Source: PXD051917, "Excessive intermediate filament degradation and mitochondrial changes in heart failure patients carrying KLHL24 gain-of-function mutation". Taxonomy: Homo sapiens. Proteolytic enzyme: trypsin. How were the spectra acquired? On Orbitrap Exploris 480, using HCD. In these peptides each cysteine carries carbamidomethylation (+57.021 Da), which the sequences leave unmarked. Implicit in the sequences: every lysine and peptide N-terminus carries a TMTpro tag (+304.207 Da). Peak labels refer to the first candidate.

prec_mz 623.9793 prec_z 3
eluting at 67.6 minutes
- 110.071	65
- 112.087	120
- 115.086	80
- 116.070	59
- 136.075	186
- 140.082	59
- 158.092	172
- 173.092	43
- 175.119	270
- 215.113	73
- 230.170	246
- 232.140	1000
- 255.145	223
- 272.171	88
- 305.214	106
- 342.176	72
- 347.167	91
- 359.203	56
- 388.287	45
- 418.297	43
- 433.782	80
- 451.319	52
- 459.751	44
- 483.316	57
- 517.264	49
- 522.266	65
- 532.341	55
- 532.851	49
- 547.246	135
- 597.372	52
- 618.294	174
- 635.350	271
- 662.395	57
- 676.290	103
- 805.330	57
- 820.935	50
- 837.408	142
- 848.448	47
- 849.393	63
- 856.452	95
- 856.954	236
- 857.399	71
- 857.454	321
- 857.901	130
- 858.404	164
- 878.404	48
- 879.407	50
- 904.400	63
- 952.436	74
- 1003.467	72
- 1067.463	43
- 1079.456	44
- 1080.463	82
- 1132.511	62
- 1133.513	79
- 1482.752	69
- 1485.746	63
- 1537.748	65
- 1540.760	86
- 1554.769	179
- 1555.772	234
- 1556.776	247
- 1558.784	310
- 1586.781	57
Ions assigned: 112.09 imm(R-NH3) | 136.08 imm(Y) | 158.09 y1-NH3 | 175.12 y1 | 255.15 y2-NH3 | 272.17 y2 | 305.21 intact tag | 342.18 y3-NH3 | 359.20 y3 | 418.30 b1 | 459.75 b5++ | 517.26 b6++ | 522.27 y4 | 532.34 b2 | 618.29 b8++ | 635.35 y5 | 837.41 y7 | 952.44 y8 | 1067.46 y9
Sequence: LNRDDDSDLYSPR [near certain]
Chemical formula: C72[13C]7H125N21[15N]2O29; Theoretical neutral mass: 1868.9189 Da; Matched intensity: 29%; Backbone bonds with an ion: 10 of 12; Order taken from the database: R3-D4, S7-D8